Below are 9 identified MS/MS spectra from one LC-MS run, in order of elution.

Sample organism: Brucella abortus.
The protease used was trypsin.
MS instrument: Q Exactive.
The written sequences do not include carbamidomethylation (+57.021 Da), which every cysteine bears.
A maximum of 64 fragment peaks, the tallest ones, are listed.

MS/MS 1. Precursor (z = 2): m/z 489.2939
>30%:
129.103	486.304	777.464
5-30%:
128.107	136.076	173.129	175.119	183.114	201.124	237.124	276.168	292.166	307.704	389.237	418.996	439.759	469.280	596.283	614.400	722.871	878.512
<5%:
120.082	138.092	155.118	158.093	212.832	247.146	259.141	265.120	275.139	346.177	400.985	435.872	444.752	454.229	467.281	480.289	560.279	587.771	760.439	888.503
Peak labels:
175.12,y1+ +R
276.17,y2+ +T
486.30,y4+ +PL
614.40,y5+ +K
307.70,y5++
777.46,y6+ +Y
389.24,y6++
878.51,y7+ +T
439.76,y7++
201.12,b2+ +VT
158.09,y1-NH3+
259.14,y2-NH3+
469.28,y4-NH3+
760.44,y6-NH3+
183.11,b2-H2O+
346.18,b3-H2O+
173.13,a2+
480.29,precursor-H2O++
237.12,int(TY-CO)
265.12,int(TY)
292.17,int(YK)
136.08,Imm-Y
Candidate sequences:
  VTYKPLTR | very high, 99%
Chemical formula: C45H76N12O12
Explained intensity: 78%
Protein match: Energy-dependent translational throttle protein EttA (ettA, Q57C54)
Position in protein: 542-549
Protein's organism: Brucella abortus
Neutral mass: 976.573 Da

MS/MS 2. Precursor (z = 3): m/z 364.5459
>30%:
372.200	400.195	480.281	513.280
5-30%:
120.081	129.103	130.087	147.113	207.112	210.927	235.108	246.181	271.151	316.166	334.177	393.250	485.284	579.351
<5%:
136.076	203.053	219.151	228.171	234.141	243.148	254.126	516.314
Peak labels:
147.11,y1+ +K
246.18,y2+ +V
393.25,y3+ +F
480.28,y4+ +S
579.35,y5+ +V
271.15,b2+ +RN
400.20,b3+ +E
513.28,b4+ +I
129.10,y1-H2O+
130.09,y1-NH3+
228.17,y2-H2O+
254.13,b2-NH3+
372.20,a3+
485.28,a4+
207.11,int(SF-CO)
235.11,int(SF)
316.17,int(VSF-H2O)
334.18,int(VSF)
120.08,Imm-F
Candidate sequences:
  RNEIVSFVK | very high, 99%
Chemical formula: C49H82N14O14
Explained intensity: 91%
Protein match: Methionine--tRNA ligase (metG, Q57DD3)
Position in protein: 192-200
Protein's organism: Brucella abortus
Neutral mass: 1090.616 Da

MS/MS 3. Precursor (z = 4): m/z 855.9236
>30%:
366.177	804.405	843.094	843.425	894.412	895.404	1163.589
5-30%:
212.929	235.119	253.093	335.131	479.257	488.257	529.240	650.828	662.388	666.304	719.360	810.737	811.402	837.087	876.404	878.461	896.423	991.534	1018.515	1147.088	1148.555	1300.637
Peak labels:
662.39,y6+
878.46,y8+ +TD
991.53,y9+ +L
1163.59,y11+ +GD
1300.64,y12+ +H
650.83,y12++
719.36,y13++ +H
1018.52,y19++
1147.09,y21++ +EQ
810.74,y22+++ +H
843.09,y23+++ +P
366.18,b3+ +IDH
479.26,b4+ +L
894.41,b7+ +YHD
876.40,b7-H2O+
235.12,int(PH)
253.09,int(DH)
529.24,int(DHLY)
843.43,y23+++ iso1
Candidate sequences:
  IDHLYHDPHEQGVDLTLHHGDLTDTSSLVR | high, 90%
Chemical formula: C148H226N44O50
Explained intensity: 73%
Protein match: GDP-mannose 4,6-dehydratase (gmd, Q57EK3)
Position in protein: 44-73
Protein's organism: Brucella abortus
Neutral mass: 3419.665 Da

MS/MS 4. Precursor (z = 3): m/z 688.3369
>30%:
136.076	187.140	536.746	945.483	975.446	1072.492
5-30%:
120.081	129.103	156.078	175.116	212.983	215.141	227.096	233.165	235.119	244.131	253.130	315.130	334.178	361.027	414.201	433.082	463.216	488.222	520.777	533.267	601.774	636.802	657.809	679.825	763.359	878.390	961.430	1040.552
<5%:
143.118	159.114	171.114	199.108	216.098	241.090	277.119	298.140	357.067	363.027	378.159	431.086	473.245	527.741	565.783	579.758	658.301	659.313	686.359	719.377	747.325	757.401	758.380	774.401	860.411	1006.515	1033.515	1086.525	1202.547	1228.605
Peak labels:
175.12,y1+ +R
533.27,y5+
763.36,y7+ +TE
878.39,y8+ +D
975.45,y9+ +P
488.22,y9++
1072.49,y10+ +P
536.75,y10++
315.13,b3+ +DQA
414.20,b4+ +V
527.74,y10-H2O++
747.33,b7-H2O+
860.41,b8-H2O+
216.10,a2+
143.12,int(AV-CO)
171.11,int(AV)
136.08,Imm-Y
Candidate sequences:
  DQAVTSYLLPPDTEAESAR | high, 90%
Chemical formula: C88H139N23O34
Explained intensity: 43%
Protein match: Hypothetical protease (BruAb2_0203, Q579N7)
Position in protein: 445-463
Protein's organism: Brucella abortus
Neutral mass: 2061.989 Da

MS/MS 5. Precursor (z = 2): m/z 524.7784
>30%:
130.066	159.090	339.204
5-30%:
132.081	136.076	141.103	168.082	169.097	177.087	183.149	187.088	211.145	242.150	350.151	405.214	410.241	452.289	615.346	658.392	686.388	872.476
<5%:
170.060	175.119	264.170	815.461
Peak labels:
177.09,y2+ +AS
169.10,b2+ +AP
410.24,b4+ +IQ
686.39,b6+ +LY
872.48,b7+ +W
264.17,b3-H2O+
141.10,a2+
658.39,a6+
183.15,int(PI-CO)
211.15,int(PI)
242.15,int(IQ)
339.20,int(PIQ)
350.15,int(YW)
405.21,int(QLY)
452.29,int(PIQL)
136.08,Imm-Y
159.09,Imm-W
Candidate sequences:
  APIQLYWAS | very high, 98%
Chemical formula: C51H73N11O13
Explained intensity: 71%
Protein match: 6-phosphogluconolactonase (pgl, Q578Q8)
Position in protein: 224-232
Protein's organism: Brucella abortus
Neutral mass: 1047.542 Da

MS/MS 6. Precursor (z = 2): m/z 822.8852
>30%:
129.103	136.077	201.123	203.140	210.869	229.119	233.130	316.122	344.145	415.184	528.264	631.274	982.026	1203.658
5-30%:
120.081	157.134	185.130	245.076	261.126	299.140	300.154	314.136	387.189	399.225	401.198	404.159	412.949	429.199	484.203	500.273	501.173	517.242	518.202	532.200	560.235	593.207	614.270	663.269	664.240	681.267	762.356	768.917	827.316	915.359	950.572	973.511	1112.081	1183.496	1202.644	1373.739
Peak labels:
203.14,y2+ +IA
229.12,b2+ +VE
344.15,b3+ +D
415.18,b4+ +A
528.26,b5+ +I
762.36,b7+ +SF
185.13,y2-H2O+
201.12,a2+
387.19,a4+
500.27,a5+
300.15,int(DAI)
429.20,int(EDAI)
120.08,Imm-F
136.08,Imm-Y
Candidate sequences:
  VEDAISFYNSGMGAIA | high, 90%
Chemical formula: C72H109N17O25S
Explained intensity: 43%
Protein match: RfbE, O-antigen export system ATP-binding protein RfbE (rfbE, Q57EK6)
Position in protein: 237-252
Protein's organism: Brucella abortus
Neutral mass: 1643.756 Da

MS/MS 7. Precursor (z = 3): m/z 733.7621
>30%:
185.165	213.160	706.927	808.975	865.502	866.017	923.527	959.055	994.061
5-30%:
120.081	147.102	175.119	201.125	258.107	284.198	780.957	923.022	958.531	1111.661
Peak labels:
175.12,y1+ +R
706.93,y13++
808.98,y15++ +GF
865.50,y16++ +L
923.02,y17++ +D
958.53,y18++ +A
994.06,y19++ +A
213.16,b2+ +LV
284.20,b3+ +A
185.17,a2+
258.11,int(AAD)
120.08,Imm-F
923.53,y17++ iso1
Candidate sequences:
  LVAADLGFPLVVRPSYVLGGR | high, 90%
Chemical formula: C103H167N27O26
Explained intensity: 80%
Protein match: Carbamoyl phosphate synthase large chain (carB, Q57C24)
Position in protein: 766-786
Protein's organism: Brucella abortus
Neutral mass: 2198.264 Da

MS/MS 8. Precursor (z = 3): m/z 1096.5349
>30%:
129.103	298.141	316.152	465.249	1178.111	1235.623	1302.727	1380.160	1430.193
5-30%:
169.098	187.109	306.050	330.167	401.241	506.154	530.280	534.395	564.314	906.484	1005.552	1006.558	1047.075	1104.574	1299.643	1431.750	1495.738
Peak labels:
465.25,y4+
564.31,y5+ +V
906.48,y8+ +GWV
1005.55,y9+ +V
1302.73,y12+ +PTV
1047.08,y19++
1299.64,y23++
1430.19,y25++ +TC
187.11,b2+ +VS
316.15,b3+ +E
530.28,b5+ +LT
129.10,y1-H2O+
169.10,b2-H2O+
298.14,b3-H2O+
330.17,int(SEL)
506.15,int(TCED)
1006.56,y9+ iso1
Candidate sequences:
  VSELTCEDFNGLEESFKPTVVGWVVGFNK | high, 90%
Chemical formula: C149H223N35O47S
Explained intensity: 71%
Protein match: Probable acid stress chaperone HdeA (hdeA, Q577F1)
Position in protein: 41-69
Protein's organism: Brucella abortus
Neutral mass: 3286.583 Da

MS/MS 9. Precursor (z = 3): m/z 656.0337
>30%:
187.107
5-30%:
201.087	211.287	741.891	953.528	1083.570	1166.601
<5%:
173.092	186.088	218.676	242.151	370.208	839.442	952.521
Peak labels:
187.11,y2+ +PA
201.09,b2+ +AE
839.44,b7+
952.52,b8+ +L
1083.57,b9+ +M
741.89,b13++
1166.60,b10-H2O+
173.09,a2+
186.09,int(QG)
242.15,int(QL)
370.21,int(LQGA)
953.53,b8+ iso1
Candidate sequences:
  AEIFLHQLMTLQGAILPA | high, 90%
Chemical formula: C91H148N22O24S
Explained intensity: 89%
Protein match: ATP synthase epsilon chain (atpC, Q57B89)
Position in protein: 118-135
Protein's organism: Brucella abortus
Neutral mass: 1965.079 Da